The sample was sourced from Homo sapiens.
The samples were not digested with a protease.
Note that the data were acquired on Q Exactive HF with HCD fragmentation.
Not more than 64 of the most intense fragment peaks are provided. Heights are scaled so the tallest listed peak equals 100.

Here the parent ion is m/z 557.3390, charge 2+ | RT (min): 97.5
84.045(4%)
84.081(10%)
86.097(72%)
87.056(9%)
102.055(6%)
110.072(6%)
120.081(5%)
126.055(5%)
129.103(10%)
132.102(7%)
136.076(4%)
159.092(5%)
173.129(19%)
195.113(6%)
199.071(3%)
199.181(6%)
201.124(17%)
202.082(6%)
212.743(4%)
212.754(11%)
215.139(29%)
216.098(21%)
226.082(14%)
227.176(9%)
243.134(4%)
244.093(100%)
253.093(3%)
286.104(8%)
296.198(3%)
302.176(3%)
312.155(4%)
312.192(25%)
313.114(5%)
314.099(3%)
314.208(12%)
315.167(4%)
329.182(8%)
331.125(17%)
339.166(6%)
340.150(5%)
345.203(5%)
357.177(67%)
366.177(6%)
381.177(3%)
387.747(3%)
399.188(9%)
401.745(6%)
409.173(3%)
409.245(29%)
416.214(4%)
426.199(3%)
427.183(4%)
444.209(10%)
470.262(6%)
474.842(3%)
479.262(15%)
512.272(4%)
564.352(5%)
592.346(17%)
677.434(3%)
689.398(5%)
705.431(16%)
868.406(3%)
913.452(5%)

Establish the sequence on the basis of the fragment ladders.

Given a precursor m/z of 557.3390 and a charge of 2+, the neutral mass equals 1112.663 Da.

y series, C-terminal residue first, counted from water plus a proton (19.018):
y2 215.139: +196.121 = maybe P + V; order not shown
y3 312.192: +97.053 = P
y4 409.245: +97.053 = P
Difference between MH+ and the last y ion: 704.43 = residues not identified by this step

In the b series, reading runs from the N-terminus and begins at a proton (1.007):
b2 227.176: +226.169 = perhaps L/I + L/I
b4 479.262: +252.086 = maybe D + H; order not shown
b5 592.346: +113.084 = L/I
b6 705.431: +113.085 = L/I

From these steps alone: [gap 226.169][gap 252.086]LLPP[gap 196.121]. Mass does not tell L from I, so L stands for either.

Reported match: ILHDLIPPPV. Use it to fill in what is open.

- IL: calculated 226.168, observed 226.169
- HD: calculated 252.086, observed 252.086
- PV: calculated 196.121, observed 196.121
Its calculated mass is 1112.659 Da, and the precursor gives 1112.663.

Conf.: confident, 99%
Marked peaks: 86.10 [imm. L/I], 409.25 [y4], 215.14 [y2], 312.19 [y3], 592.35 [b5], 705.43 [b6], 479.26 [b4], 227.18 [b2], 366.18 [int(LHD)], 401.75 [b7 2+], 110.07 [imm. H], 199.18 [a2], 564.35 [a5], 677.43 [a6]